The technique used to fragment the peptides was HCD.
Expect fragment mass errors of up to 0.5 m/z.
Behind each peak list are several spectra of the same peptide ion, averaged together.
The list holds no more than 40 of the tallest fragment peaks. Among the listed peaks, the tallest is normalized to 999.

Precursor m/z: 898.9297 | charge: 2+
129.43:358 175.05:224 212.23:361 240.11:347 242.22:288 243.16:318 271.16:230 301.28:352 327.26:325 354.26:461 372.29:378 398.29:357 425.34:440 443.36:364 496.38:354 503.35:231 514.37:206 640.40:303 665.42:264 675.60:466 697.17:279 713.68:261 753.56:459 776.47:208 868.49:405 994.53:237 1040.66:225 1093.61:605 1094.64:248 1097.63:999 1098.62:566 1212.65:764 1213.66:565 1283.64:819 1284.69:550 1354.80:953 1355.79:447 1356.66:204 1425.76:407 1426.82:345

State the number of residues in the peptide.
Residue count: 19.

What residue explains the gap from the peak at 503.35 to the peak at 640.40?
The two peaks differ by 137.05; this matches histidine (H), residue mass 137.06.

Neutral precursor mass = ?
Result 1795.845 Da; calc: (m/z − 1.00728) × 2.

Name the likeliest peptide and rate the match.
ATGAAAAADGGDDLHNTLR
Confidence: confident

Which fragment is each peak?
175.05 [y1] | 503.35 [y4] | 640.40 [y5] | 753.56 [y6] | 868.49 [y7] | 1040.66 [y9] | 1097.63 [y10] | 1212.65 [y11] | 1283.64 [y12] | 1354.80 [y13] | 1425.76 [y14] | 713.68 [y14 2+] | 301.28 [b4] | 372.29 [b5] | 443.36 [b6] | 514.37 [b7] | 271.16 [y2-NH3] | 212.23 [b3-H2O] | 354.26 [b5-H2O] | 425.34 [b6-H2O] | 496.38 [b7-H2O] | 1098.62 [y10 13C] | 1213.66 [y11 13C] | 1284.69 [y12 13C] | 1355.79 [y13 13C] | 1426.82 [y14 13C]

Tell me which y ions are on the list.
y1, y4, y5, y6, y7, y9, y10, y11, y12, y13 and y14.

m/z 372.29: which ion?
The peak at m/z 372.29 is b5: the first 5 residues (ATGAA), charge 1+.